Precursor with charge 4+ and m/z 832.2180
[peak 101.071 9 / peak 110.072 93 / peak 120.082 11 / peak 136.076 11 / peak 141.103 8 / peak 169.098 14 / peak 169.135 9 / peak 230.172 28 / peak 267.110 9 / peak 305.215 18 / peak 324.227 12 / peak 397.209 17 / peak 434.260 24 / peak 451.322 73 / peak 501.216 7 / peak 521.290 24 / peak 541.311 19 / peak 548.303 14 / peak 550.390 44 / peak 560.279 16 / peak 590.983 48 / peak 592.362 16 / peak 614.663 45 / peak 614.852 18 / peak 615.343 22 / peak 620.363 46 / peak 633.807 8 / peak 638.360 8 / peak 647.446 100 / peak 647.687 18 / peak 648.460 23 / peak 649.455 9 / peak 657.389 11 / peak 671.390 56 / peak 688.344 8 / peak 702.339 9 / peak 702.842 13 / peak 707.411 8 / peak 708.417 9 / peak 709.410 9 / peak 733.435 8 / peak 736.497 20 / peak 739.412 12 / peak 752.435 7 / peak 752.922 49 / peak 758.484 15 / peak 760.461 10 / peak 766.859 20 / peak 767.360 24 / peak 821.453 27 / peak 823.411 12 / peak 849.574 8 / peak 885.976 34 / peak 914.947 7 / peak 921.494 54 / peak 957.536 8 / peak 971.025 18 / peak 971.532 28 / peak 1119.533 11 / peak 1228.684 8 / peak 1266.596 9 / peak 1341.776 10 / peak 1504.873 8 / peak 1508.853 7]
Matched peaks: y1+ at 451.322, y2+ at 550.390, y3+ at 647.446, y3++ at 324.227, b4++ at 541.311, b5+ at 1228.684, b5++ at 614.852, b6+ at 1341.776, b6++ at 671.390, b7++ at 752.922, b8++ at 821.453, b9++ at 885.976, b9+++ at 590.983, b10++ at 921.494, b10+++ at 614.663, b11++ at 971.025, b11+++ at 647.687, y4-NH3+ at 758.484, PA-CO internal at 141.103, PA internal at 169.098, HE internal at 267.110, EAVP internal at 397.209, immonium Q at 101.071, immonium H at 110.072, immonium F at 120.082, immonium Y at 136.076, cleaved tag at 305.215, b11++ isotope at 971.532
First choice: [TMTpro]-K[TMTpro]DNDFIYHEAVPALDTLQPVK[TMTpro], probability 90%
PTMs: a TMTpro tag on the N-terminus, a TMTpro tag on K1 and a TMTpro tag on K21 | Elemental formula: C134[13C]21H244N30[15N]6O43 | Mass error: -3.3 ppm | Bond coverage: 11 of 20 | Protein's organism: Mus musculus | Residues the ladder does not order: K1-D4, P12-Q18

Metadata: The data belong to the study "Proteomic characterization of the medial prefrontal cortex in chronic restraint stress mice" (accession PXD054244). In terms of species, the sample is from Mus musculus. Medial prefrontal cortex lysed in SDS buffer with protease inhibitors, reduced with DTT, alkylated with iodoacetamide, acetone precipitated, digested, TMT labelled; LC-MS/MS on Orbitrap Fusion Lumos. The sample: material: medial prefrontal cortex. Protein cleavage by trypsin. Mass spectrometer used: Orbitrap Fusion Lumos.